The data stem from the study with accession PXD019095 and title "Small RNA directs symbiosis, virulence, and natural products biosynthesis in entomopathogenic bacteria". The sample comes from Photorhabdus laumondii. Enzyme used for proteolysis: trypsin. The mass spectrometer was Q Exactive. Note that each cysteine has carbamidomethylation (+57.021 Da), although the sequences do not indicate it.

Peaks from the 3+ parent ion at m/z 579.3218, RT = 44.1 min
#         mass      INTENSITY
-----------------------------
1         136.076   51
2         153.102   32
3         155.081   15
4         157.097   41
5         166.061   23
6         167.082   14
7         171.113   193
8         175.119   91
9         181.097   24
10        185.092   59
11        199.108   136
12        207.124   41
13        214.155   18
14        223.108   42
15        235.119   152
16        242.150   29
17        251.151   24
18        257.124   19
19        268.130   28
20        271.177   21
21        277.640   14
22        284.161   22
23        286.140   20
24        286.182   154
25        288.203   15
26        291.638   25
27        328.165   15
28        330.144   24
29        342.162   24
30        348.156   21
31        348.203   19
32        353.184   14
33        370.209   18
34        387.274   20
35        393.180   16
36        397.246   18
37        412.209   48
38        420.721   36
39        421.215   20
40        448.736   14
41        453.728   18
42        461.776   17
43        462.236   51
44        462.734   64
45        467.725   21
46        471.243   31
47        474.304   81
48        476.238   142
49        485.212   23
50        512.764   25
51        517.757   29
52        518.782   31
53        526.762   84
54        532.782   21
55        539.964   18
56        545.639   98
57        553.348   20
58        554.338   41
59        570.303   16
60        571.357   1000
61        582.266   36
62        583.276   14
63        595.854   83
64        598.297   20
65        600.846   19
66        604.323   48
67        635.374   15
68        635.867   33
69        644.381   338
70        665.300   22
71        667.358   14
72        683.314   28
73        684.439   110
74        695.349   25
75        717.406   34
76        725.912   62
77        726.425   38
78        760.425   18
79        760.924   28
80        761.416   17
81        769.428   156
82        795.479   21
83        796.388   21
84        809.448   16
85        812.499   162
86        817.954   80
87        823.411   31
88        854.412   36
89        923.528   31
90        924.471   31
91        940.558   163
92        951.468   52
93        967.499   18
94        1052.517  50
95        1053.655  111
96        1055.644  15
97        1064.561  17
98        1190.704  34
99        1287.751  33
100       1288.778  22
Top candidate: TPSYPHLQQIPSVIR
Match confidence: 99%
Calculated mass: 1734.9417 Da | Error: +1.1 ppm | Matched intensity: 80% | Backbone bonds with an ion: 14 of 14 | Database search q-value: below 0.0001 | Source protein: NADH-quinone oxidoreductase subunit C/D (nuoC, Q7N2I9) | Residues: 562-576 | Taxon: Photorhabdus laumondii | Measured neutral mass: 1734.944 Da
Ions assigned:
* 175.119 = y1
* 288.203 = y2
* 387.274 = y3
* 474.304 = y4
* 571.357 = y5
* 286.182 = y5^2+
* 684.439 = y6
* 812.499 = y7
* 940.558 = y8
* 1190.704 = y10
* 595.854 = y10^2+
* 1287.751 = y11
* 644.381 = y11^2+
* 725.912 = y12^2+
* 769.428 = y13^2+
* 817.954 = y14^2+
* 545.639 = y14^3+
* 199.108 = b2
* 286.140 = b3
* 683.314 = b6
* 342.162 = b6^2+
* 462.734 = b8^2+
* 1052.517 = b9
* 526.762 = b9^2+
* 271.177 = y2-NH3
* 553.348 = y5-H2O
* 795.479 = y7-NH3
* 923.528 = y8-NH3
* 461.776 = y8-H2O^2+
* 635.374 = y11-H2O^2+
* 635.867 = y11-NH3^2+
* 717.406 = y12-NH3^2+
* 760.425 = y13-H2O^2+
* 809.448 = y14-NH3^2+
* 181.097 = b2-H2O
* 268.130 = b3-H2O
* 665.300 = b6-H2O
* 453.728 = b8-H2O^2+
* 517.757 = b9-H2O^2+
* 171.113 = a2
* 157.097 = internal PS-CO
* 167.082 = internal PS-H2O
* 185.092 = internal PS
* 207.124 = internal PH-CO
* 214.155 = internal LQ-CO
* 235.119 = internal PH
* 242.150 = internal LQ
* 251.151 = internal HL
* 257.124 = internal QQ
* 284.161 = internal PSV
* 330.144 = internal PSY-H2O
* 348.156 = internal PSY
* 348.203 = internal PHL
* 370.209 = internal LQQ
* 397.246 = internal IPSV
* 485.212 = internal SYPH
* 582.266 = internal PSYPH
* 604.323 = internal PHLQQ
* 695.349 = internal PSYPHL
* 136.076 = imm. Y
* 583.276 = internal PSYPH isotope
* 726.425 = y12^2+ isotope
* 760.924 = y13-H2O^2+ isotope
* 761.416 = y13-H2O^2+ 2nd isotope